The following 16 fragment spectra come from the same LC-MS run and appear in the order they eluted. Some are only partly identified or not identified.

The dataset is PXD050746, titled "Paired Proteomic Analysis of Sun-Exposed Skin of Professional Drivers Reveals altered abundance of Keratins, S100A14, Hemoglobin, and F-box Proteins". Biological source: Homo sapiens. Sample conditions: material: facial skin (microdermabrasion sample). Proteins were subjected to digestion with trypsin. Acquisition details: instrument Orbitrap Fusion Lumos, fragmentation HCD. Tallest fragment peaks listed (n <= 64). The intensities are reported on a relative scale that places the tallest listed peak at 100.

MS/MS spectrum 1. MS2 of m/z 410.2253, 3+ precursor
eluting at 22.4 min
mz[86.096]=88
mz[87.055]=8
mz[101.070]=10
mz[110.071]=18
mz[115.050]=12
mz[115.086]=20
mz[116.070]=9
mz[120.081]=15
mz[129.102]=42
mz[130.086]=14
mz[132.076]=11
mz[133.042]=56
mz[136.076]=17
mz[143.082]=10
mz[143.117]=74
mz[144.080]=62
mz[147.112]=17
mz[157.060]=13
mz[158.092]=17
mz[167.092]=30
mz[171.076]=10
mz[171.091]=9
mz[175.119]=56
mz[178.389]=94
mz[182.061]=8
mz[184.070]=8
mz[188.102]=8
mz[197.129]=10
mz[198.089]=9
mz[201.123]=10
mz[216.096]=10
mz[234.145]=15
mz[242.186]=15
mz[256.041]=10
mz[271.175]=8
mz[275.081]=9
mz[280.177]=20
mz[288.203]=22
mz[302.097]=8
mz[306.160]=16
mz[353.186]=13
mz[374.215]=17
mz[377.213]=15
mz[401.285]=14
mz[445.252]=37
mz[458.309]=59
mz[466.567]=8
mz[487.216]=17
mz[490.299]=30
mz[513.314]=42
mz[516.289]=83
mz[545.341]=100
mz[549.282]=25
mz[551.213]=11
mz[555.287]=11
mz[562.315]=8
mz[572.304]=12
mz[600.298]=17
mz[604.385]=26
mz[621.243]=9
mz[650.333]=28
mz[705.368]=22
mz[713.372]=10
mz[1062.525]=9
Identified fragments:
- y1, 175.119
- y3, 374.215
- y4, 445.252
- y5, 516.289
- b4, 487.216
- b5, 600.298
- y1-NH3, 158.092
- a5, 572.304
- L/I immonium, 86.096
- Q immonium, 101.070
ID: KE[Carbamidomethyl]GDLIAAQAR
Conf.: low
Competing matches: KEGD[Carbamidomethyl]LIAAQAR - very low

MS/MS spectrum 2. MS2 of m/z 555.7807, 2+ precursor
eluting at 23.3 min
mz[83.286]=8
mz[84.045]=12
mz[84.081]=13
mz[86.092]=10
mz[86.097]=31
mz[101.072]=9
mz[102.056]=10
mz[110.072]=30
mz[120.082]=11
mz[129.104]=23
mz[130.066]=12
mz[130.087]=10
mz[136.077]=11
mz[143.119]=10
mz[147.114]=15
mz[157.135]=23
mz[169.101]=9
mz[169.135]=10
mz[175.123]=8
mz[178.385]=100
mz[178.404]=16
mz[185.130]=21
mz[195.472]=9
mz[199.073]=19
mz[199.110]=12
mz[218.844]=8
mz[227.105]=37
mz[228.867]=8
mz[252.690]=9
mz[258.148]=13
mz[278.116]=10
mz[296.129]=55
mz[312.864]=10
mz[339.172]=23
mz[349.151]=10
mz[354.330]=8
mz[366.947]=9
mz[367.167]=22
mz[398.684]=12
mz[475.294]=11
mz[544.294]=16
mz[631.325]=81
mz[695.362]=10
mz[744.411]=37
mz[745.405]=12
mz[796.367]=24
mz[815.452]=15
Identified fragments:
- y1, 175.123
- y5, 544.294
- y6, 631.325
- y7, 744.411
- y8, 815.452
- b2, 199.073
- b3, 296.129
- b4, 367.167
- b3-H2O, 278.116
- a4, 339.172
- internal LSG, 258.148
- Q-NH3 immonium, 84.045
- L/I immonium, 86.097
- Q immonium, 101.072
ID: [Delta:H(2)C(2)]-DGPALSGPQSR
Conf.: moderate
Competing matches: none

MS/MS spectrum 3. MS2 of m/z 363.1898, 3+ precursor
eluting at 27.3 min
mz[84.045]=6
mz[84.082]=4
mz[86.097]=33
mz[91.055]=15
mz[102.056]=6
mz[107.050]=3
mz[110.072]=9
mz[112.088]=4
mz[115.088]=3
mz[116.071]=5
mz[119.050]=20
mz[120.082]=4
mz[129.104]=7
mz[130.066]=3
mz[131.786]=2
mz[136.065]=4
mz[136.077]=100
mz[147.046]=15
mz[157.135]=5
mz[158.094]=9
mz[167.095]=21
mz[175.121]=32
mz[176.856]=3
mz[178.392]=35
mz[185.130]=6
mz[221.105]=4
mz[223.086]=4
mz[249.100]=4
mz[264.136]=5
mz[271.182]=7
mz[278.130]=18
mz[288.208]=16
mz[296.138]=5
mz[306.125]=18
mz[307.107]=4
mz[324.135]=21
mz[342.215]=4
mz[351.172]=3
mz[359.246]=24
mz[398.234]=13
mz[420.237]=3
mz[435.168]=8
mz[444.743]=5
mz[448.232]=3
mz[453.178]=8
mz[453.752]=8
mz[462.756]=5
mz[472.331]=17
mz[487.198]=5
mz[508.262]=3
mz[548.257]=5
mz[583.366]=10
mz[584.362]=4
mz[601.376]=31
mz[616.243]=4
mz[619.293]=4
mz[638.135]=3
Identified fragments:
- y1, 175.121
- y2, 288.208
- y3, 359.246
- y4, 472.331
- y5, 601.376
- y6^2, 398.234
- y7^2, 462.756
- b3, 487.198
- b4, 616.243
- y1-NH3, 158.094
- y2-NH3, 271.182
- y5-H2O, 583.366
- y7-H2O^2, 453.752
- internal LA-CO, 157.135
- internal LA, 185.130
- internal EH[Carbamidomethyl]-CO, 296.138
- internal EH[Carbamidomethyl]-H2O, 306.125
- internal EH[Carbamidomethyl], 324.135
- internal EH[Carbamidomethyl]E-H2O, 435.168
- internal EH[Carbamidomethyl]E, 453.178
- internal H[Carbamidomethyl]ELA, 508.262
- E-H2O immonium, 84.045
- L/I immonium, 86.097
- E immonium, 102.056
- H immonium, 110.072
- R-NH3 immonium, 112.088
- Y immonium, 136.077
ID: YEH[Carbamidomethyl]ELALR
Conf.: moderate
Competing matches: none

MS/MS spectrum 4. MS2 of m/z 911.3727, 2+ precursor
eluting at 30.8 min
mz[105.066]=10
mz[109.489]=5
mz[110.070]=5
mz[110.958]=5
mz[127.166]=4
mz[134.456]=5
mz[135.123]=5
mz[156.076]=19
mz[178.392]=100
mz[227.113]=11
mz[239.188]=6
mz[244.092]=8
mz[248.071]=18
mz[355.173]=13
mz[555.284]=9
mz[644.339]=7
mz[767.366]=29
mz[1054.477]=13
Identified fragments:
- y1, 156.076
- y2, 227.113
- y4, 355.173
- y6, 555.284
- y8, 767.366
- y11, 1054.477
- b2, 248.071
- H immonium, 110.070
ID: SC[Carbamidomethyl]SSSC[Carbamidomethyl]VATDPDSIGAAH
Conf.: high
Competing matches: none

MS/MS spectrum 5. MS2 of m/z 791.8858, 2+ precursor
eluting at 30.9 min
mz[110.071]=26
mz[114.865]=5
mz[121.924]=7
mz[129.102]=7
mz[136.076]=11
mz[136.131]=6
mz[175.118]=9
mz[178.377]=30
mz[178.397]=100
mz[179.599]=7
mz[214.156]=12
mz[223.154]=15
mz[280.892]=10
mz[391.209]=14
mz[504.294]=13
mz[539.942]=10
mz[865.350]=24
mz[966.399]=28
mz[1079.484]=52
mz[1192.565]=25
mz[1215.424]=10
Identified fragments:
- y1, 175.118
- y8, 865.350
- y9, 966.399
- y10, 1079.484
- y11, 1192.565
- b4, 391.209
- b5, 504.294
- H immonium, 110.071
ID: GPVHIITGSAGC[Carbamidomethyl]EER
Conf.: high
Competing matches: none

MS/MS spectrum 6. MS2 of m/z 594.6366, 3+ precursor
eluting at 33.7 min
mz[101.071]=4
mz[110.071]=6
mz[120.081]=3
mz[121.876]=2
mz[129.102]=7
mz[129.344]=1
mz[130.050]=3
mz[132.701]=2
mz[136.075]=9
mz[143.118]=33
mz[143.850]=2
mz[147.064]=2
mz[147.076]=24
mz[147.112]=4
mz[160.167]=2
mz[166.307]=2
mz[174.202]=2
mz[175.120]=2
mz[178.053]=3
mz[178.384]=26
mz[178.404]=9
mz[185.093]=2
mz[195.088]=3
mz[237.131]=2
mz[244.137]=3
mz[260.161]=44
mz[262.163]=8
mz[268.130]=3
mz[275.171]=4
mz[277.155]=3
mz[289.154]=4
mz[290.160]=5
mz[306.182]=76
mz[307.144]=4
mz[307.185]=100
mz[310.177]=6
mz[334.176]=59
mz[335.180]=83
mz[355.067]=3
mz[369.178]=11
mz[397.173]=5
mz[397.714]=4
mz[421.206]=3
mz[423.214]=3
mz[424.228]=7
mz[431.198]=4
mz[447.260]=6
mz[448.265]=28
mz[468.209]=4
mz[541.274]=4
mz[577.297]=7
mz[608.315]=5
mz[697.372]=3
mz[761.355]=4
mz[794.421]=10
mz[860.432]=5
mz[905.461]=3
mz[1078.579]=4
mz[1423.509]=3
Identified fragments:
- y1, 147.112
- y3, 275.171
- y5, 541.274
- y7, 697.372
- y8, 794.421
- y8^2, 397.714
- y11, 1078.579
- y12^2, 608.315
- b4, 397.173
- b5, 468.209
- b8, 761.355
- b9, 860.432
- y1-H2O, 129.102
- y9-NH3, 905.461
- a4, 369.178
- Q immonium, 101.071
- H immonium, 110.071
ID: EGD[Dehydrated]IAVHGVQPGVHEAGK
Conf.: very low
Competing matches: none

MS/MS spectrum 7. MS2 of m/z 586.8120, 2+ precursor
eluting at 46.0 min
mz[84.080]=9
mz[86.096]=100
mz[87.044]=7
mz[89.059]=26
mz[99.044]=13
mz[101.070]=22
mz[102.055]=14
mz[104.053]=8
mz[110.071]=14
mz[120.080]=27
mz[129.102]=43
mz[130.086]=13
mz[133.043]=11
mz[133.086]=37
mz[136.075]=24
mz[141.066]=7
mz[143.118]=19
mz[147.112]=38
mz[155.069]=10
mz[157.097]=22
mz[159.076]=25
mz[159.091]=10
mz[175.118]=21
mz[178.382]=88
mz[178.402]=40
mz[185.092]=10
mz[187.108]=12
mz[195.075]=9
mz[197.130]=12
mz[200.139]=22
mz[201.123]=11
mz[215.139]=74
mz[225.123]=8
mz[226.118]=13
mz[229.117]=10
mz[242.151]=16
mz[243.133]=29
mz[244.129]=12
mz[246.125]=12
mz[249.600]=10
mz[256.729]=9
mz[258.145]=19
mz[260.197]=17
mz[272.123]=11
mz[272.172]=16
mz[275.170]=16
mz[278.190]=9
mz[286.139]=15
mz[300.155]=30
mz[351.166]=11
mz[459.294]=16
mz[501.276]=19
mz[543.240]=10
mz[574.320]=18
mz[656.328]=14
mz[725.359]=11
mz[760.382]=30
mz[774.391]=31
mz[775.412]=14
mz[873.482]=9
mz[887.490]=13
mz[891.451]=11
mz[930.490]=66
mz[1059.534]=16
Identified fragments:
- y1, 147.112
- y2, 275.170
- y4, 459.294
- y5, 574.320
- y6, 760.382
- y7, 873.482
- y8, 930.490
- y9, 1059.534
- b2, 243.133
- b3, 300.155
- y1-H2O, 129.102
- y1-NH3, 130.086
- y2-NH3, 258.145
- b2-H2O, 225.123
- a2, 215.139
- K-NH3 immonium, 84.080
- L/I immonium, 86.096
- Q immonium, 101.070
- E immonium, 102.055
ID: LEGLE[Carbamidomethyl]DALQK
Conf.: moderate
Competing matches: none

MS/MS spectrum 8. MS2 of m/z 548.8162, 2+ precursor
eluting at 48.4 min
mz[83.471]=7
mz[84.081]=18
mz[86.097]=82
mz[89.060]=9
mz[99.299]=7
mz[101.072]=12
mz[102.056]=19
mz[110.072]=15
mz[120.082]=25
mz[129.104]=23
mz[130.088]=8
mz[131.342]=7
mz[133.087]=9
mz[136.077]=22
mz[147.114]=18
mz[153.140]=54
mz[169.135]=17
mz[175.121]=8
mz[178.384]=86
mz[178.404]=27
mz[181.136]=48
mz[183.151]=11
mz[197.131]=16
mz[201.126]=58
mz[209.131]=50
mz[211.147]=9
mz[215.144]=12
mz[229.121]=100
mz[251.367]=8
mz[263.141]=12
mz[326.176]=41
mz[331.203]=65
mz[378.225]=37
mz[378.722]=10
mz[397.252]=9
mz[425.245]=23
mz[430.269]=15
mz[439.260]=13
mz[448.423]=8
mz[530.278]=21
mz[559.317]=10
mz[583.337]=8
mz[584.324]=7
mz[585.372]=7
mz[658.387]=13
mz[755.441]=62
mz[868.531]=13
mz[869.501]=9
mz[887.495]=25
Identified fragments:
- y1, 147.114
- y3, 331.203
- y4, 430.269
- y5, 559.317
- y6, 658.387
- y7, 755.441
- y7^2, 378.225
- y8, 868.531
- b2, 229.121
- b4, 439.260
- y1-H2O, 129.104
- y1-NH3, 130.088
- a2, 201.126
- internal PV-CO, 169.135
- internal LP-CO, 183.151
- internal PV, 197.131
- internal LP, 211.147
- internal PVE, 326.176
- internal PVEV, 425.245
- K-NH3 immonium, 84.081
- L/I immonium, 86.097
- E immonium, 102.056
ID: VELPVEVPSK
Conf.: very high
Competing matches: none

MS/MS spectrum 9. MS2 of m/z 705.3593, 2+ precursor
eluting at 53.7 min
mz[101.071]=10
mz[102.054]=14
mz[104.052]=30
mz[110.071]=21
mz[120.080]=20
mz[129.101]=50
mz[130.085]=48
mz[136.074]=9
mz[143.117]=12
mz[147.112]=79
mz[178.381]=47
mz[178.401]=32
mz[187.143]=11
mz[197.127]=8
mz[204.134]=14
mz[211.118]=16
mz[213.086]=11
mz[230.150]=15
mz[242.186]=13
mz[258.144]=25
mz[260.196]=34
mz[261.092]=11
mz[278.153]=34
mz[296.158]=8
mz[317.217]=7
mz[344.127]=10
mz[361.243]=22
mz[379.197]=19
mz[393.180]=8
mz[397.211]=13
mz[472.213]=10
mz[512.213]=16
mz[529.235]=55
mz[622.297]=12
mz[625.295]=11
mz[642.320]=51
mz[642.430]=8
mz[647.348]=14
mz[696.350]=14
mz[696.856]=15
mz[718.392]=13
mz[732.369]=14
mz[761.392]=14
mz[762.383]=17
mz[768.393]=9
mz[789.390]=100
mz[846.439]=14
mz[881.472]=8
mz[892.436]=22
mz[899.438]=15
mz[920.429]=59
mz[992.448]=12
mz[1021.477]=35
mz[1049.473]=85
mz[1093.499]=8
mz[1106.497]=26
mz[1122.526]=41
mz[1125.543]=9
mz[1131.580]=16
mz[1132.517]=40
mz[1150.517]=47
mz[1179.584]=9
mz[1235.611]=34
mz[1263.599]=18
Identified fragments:
- y1, 147.112
- y2, 260.196
- y3, 361.243
- y6, 768.393
- y7, 881.472
- y9, 1125.543
- b4, 529.235
- b5, 642.320
- b6, 789.390
- b7, 920.429
- b8, 1049.473
- b9, 1150.517
- b10, 1263.599
- y1-H2O, 129.101
- y1-NH3, 130.085
- y2-H2O, 242.186
- b4-NH3, 512.213
- b5-NH3, 625.295
- b9-H2O, 1132.517
- a1, 101.071
- a6, 761.392
- a7, 892.436
- a8, 1021.477
- a9, 1122.526
- a10, 1235.611
- precursor-H2O^2, 696.350
- E immonium, 102.054
- M immonium, 104.052
- F immonium, 120.080
- precursor-H2O^2 iso1, 696.856
ID: [Carbamidomethyl]-AREDIFMETLK
Conf.: low
Competing matches: ARE[Carbamidomethyl]DIFMETLK - very low; ARED[Carbamidomethyl]IFMETLK - very low

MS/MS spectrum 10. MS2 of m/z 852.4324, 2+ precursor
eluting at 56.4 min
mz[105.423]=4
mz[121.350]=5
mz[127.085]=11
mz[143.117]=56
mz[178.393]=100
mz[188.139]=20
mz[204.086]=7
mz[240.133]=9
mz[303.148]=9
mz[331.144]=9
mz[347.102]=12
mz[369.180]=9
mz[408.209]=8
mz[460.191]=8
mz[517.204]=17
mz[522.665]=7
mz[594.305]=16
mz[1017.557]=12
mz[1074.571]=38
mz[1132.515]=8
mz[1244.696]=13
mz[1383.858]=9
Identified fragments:
- y4, 408.209
- y6, 594.305
- y10, 1017.557
- y11, 1074.571
- y13, 1244.696
- b2, 331.144
- b3, 460.191
- b4, 517.204
- a1, 143.117
- a2, 303.148
- internal C[Carbamidomethyl]EG, 347.102
ID: [Carbamidomethyl]-LC[Carbamidomethyl]EGIGPVNISVSSSK
Conf.: low
Competing matches: none

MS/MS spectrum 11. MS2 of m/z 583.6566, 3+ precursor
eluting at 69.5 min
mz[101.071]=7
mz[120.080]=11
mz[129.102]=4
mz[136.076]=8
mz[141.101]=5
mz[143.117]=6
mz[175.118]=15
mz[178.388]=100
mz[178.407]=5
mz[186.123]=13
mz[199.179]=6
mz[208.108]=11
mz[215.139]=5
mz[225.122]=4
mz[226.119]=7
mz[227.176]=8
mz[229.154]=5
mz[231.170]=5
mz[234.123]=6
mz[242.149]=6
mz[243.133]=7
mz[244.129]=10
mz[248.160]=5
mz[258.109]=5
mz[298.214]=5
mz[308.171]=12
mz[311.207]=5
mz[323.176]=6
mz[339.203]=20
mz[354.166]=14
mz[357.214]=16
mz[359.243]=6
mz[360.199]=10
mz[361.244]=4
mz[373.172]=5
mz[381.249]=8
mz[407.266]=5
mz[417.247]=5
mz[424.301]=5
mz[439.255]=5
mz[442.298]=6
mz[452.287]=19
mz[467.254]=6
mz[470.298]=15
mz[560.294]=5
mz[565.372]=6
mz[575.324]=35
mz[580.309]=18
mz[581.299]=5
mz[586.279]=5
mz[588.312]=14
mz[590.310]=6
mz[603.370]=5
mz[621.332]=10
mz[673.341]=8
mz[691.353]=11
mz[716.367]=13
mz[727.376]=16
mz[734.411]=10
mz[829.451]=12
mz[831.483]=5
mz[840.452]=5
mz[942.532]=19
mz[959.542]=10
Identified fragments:
- y2, 248.160
- y3, 361.244
- y5, 603.370
- y7, 831.483
- y8, 959.542
- b2, 308.171
- b5, 590.310
- b6, 691.353
- y1-H2O, 129.102
- b6-H2O, 673.341
- b11-H2O^2, 621.332
- a1, 143.117
- Q immonium, 101.071
ID: [Carbamidomethyl]-IHPGQTVQEVLELTK
Conf.: low
Competing matches: IH[Carbamidomethyl]PGQTVQEVLELTK - very low

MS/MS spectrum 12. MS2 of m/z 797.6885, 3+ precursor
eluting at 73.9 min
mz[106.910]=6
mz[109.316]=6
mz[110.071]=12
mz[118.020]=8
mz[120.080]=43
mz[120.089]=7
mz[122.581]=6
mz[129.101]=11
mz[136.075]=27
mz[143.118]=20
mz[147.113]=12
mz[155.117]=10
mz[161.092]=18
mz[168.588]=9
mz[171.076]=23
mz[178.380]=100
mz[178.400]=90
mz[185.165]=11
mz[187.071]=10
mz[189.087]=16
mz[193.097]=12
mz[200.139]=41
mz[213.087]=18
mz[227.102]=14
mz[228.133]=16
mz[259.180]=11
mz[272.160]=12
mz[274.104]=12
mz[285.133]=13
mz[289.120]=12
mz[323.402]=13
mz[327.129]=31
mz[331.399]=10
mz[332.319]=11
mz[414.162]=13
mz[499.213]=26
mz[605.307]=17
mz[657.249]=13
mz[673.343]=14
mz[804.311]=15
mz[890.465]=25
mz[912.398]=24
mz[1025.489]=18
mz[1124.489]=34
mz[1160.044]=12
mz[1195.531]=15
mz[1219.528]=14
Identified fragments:
- y1, 147.113
- y3^2, 161.092
- y5, 605.307
- y7, 912.398
- y9, 1124.489
- b2, 189.087
- b11, 1195.531
- y1-H2O, 129.101
- b2-H2O, 171.076
- internal SEG, 274.104
- internal PDN, 327.129
- internal PDNS, 414.162
- internal PDC[Carbamidomethyl]FH, 657.249
- internal PDC[Carbamidomethyl]FHF, 804.311
- H immonium, 110.071
- F immonium, 120.080
ID: TSEGLPDNSFFAPDC[Carbamidomethyl]FHFSSK picked at isotope +1
Conf.: high
Competing matches: none

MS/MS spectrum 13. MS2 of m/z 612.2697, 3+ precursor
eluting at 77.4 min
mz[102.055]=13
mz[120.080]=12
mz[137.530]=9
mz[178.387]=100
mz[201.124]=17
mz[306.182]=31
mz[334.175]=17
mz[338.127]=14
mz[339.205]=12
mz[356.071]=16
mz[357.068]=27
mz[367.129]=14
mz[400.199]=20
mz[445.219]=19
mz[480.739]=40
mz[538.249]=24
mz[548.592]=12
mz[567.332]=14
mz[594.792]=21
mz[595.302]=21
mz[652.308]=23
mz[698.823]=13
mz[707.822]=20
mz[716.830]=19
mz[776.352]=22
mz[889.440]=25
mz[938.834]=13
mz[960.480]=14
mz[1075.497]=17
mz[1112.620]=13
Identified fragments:
- y5, 776.352
- y6, 889.440
- y6^2, 445.219
- y7, 960.480
- y7^2, 480.739
- y8, 1075.497
- y8^2, 538.249
- y9^2, 594.792
- y10^2, 652.308
- y11^2, 716.830
- y11-H2O^2, 707.822
- a1, 102.055
- F immonium, 120.080
ID: EGSEEDLDALEH[Carbamidomethyl]MFR
Conf.: low
Competing matches: EGSEEDLDALE[Carbamidomethyl]HMFR - very low; EGSEEDLDALEHM[Carbamidomethyl]FR - very low

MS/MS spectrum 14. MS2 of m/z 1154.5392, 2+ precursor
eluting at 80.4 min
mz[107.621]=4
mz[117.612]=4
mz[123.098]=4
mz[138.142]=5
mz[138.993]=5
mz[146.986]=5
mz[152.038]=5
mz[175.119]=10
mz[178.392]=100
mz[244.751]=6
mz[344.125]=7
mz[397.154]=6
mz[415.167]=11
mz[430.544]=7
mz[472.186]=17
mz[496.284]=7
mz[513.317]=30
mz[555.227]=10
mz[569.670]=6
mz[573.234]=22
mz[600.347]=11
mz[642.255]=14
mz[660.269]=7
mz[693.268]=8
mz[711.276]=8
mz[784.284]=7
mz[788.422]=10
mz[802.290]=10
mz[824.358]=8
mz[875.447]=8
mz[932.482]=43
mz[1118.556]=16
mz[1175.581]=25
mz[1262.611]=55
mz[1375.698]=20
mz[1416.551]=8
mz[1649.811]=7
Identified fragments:
- y1, 175.119
- y4, 513.317
- y5, 600.347
- y7, 788.422
- y9, 932.482
- y10, 1118.556
- y11, 1175.581
- y12, 1262.611
- y13, 1375.698
- b3, 344.125
- b4, 415.167
- b5, 472.186
- b6, 573.234
- b7, 660.269
- y4-NH3, 496.284
- b4-H2O, 397.154
- b6-H2O, 555.227
- b7-H2O, 642.255
- b8-H2O, 802.290
ID: C[Pyro-carbamidomethyl]VTAGTSC[Carbamidomethyl]LISGWGSTSSPQLR
Conf.: moderate
Competing matches: none

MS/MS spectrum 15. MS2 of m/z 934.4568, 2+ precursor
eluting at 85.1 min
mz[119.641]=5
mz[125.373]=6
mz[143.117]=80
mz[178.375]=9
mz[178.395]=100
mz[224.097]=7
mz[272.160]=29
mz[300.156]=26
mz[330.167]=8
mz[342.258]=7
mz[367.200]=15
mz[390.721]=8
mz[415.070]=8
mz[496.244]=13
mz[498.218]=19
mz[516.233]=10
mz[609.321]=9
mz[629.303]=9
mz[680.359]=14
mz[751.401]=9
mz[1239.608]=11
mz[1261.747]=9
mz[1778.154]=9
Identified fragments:
- y3, 367.200
- y4, 496.244
- y5, 609.321
- y6, 680.359
- y7, 751.401
- y11, 1239.608
- b2, 300.156
- b4, 516.233
- b4-H2O, 498.218
- a1, 143.117
- a2, 272.160
- internal SEL, 330.167
ID: [Carbamidomethyl]-LESELC[Carbamidomethyl]SLQAALEGYK
Conf.: moderate
Competing matches: LE[Carbamidomethyl]SELC[Carbamidomethyl]SLQAALEGYK - very low

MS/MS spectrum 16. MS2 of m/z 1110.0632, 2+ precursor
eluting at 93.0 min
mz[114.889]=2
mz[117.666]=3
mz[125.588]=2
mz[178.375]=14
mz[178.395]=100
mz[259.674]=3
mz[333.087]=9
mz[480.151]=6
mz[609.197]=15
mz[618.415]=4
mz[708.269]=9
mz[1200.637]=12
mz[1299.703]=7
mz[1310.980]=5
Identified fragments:
- y10, 1200.637
- y11, 1299.703
- b2, 333.087
- b3, 480.151
- b4, 609.197
- b5, 708.269
ID: [Carbamidomethyl]-C[Carbamidomethyl]DFEVLVVPWQNSSQLLK
Conf.: low
Competing matches: none